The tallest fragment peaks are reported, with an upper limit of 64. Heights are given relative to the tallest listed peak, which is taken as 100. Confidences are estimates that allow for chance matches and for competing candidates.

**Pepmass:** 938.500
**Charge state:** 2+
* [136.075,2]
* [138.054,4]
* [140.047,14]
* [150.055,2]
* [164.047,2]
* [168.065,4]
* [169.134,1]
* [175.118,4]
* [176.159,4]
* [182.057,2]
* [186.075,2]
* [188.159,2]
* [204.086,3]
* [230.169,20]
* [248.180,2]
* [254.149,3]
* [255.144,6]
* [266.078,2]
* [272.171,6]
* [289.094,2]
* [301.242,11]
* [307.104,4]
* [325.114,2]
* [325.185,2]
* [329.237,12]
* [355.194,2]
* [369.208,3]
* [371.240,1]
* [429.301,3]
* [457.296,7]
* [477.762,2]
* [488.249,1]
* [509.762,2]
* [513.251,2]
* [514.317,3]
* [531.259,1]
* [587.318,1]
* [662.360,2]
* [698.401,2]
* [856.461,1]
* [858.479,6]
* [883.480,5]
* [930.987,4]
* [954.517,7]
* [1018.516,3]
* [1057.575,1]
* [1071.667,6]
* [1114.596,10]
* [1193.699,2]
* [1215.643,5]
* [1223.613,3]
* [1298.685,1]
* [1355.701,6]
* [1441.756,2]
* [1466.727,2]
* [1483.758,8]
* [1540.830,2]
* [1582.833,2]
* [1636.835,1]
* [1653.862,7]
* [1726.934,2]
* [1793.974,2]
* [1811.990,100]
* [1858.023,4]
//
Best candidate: [TMT6plex]-VQGM[Oxidation]TGQAPVGAYVPR
Confidence: very high, 99%
Modifications: a TMT 6/10/11-plex tag on the N-terminus and oxidation on M4
Formula: C79[13C]4H135N22[15N]O24S
Backbone bonds with an ion: 11 of 15
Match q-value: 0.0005
Source protein: Thyroglobulin type-1 domain-containing protein (NEMVEDRAFT_v1g107430, A7S7C1)
Protein positions: 148-163
Measured neutral mass: 1874.985 Da
Order not fixed by the main ion series: Q7-A8, P9-V10, G11-Y13
Fragment annotation: 136.075: imm(Y); 175.118: y1; 230.169: whole tag; 254.149: internal PVG; 255.144: y2-NH3; 272.171: y2; 301.242: a1; 325.185: internal APVG; 329.237: b1; 371.240: y3; 429.301: a2; 457.296: b2; 488.249: internal PVGAY; 514.317: b3; 587.318: internal PVGAYV; 662.360: y6; 698.401: b5-CH4SO; 858.479: y8; 883.480: b7-CH4SO; 954.517: b8-CH4SO; 1018.516: b8; 1057.575: y10; 1114.596: y11; 1215.643: y12; 1298.685: y13-CH4SO; 1355.701: y14-CH4SO; 1441.756: b13-CH4SO; 1483.758: y15-CH4SO; 1540.830: b14-CH4SO

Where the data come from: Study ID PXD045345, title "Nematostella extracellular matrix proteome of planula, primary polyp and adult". The sample comes from Nematostella vectensis. Sample conditions: material: decellularized mesoglea (extracellular matrix). Digested with trypsin. Note that the instrument was Q Exactive.